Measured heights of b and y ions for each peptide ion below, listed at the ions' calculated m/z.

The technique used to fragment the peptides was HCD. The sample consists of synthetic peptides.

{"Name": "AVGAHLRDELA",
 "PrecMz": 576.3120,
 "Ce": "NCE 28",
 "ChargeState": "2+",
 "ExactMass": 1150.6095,
 "data": [[171.113, 18, "b2"], [203.139, 7, "y2"], [228.134, 17, "b3"], [299.171, 8, "b4"], [353.211, 2, "b7(2+)"], [410.725, 7, "b8(2+)"], [427.230, 28, "y7(2+)"], [436.230, 12, "b5"], [462.749, 10, "y8(2+)"], [475.246, 67, "b9(2+)"], [491.259, 81, "y9(2+)"], [531.788, 100, "b10(2+)"], [540.793, 30, "y10(2+)"], [549.314, 7, "b6"], [603.310, 14, "y5"], [705.415, 2, "b7"], [716.394, 19, "y6"], [820.442, 3, "b8"], [853.453, 27, "y7"], [924.490, 4, "y8"], [949.485, 10, "b9"], [981.511, 41, "y9"], [1062.569, 1, "b10"], [1080.580, 1, "y10"]]}

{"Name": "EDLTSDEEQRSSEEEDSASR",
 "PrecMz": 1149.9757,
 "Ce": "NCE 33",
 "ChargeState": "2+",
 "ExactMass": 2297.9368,
 "data": [[175.119, 9, "y1"], [245.077, 3, "b2"], [333.188, 2, "y3"], [420.220, 54, "y4"], [459.209, 3, "b4"], [535.247, 7, "y5"], [664.290, 10, "y6"], [690.803, 23, "y12(2+)"], [755.324, 11, "y13(2+)"], [793.332, 9, "y7"], [819.846, 62, "y14(2+)"], [877.359, 3, "y15(2+)"], [971.399, 3, "y17(2+)"], [1019.404, 4, "b18(2+)"], [1027.941, 100, "y18(2+)"], [1085.454, 9, "y19(2+)"], [1096.439, 8, "y10"]]}

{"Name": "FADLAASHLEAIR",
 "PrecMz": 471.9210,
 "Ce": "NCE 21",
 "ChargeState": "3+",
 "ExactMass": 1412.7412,
 "data": [[175.119, 1, "y1"], [219.113, 20, "b2"], [334.140, 10, "b3"], [369.716, 2, "y6(2+)"], [413.233, 3, "y7(2+)"], [447.224, 2, "b4"], [448.751, 10, "y8(2+)"], [484.270, 29, "y9(2+)"], [488.283, 2, "y4"], [540.812, 16, "y10(2+)"], [598.325, 100, "y11(2+)"], [601.367, 3, "y5"], [633.844, 35, "y12(2+)"], [738.426, 1, "y6"], [825.458, 2, "y7"], [896.495, 1, "y8"]]}